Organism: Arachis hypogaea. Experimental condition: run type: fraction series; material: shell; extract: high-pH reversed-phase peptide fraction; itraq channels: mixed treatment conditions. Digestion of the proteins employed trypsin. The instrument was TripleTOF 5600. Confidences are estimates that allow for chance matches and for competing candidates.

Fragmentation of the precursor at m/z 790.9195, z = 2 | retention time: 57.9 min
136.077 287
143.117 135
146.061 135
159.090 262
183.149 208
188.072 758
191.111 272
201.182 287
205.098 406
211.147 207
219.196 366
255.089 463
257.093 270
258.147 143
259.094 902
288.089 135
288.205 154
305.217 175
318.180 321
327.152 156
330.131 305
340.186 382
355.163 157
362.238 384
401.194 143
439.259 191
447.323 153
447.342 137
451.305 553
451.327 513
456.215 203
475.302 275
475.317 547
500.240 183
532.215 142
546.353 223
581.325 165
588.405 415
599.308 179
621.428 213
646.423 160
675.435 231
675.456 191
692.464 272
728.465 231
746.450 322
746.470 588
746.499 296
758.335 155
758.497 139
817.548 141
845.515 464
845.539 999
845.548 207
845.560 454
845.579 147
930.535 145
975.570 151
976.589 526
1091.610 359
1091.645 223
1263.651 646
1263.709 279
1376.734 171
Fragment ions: W immonium = 159.090; y1 = 205.098; internal SAV = 258.147; y2 = 318.180; b1 = 362.238; a2 = 447.323; b2 = 475.317; b3 = 588.405; b4 = 675.435; b5-H2O = 728.465; b5 = 746.470; a6 = 817.548; b6 = 845.539; b7 = 976.589; b8 = 1091.610; b10 = 1263.651; b11 = 1376.734
Peptide call: (itraq8)-GIISAVMDN(deam)GLW
Estimated confidence: 95%
Elemental formula: C64[13C]7H113N16[15N]O21S
Explained intensity: 34%
Bond coverage: 10 of 11
Stretches of unproven order: N9-G10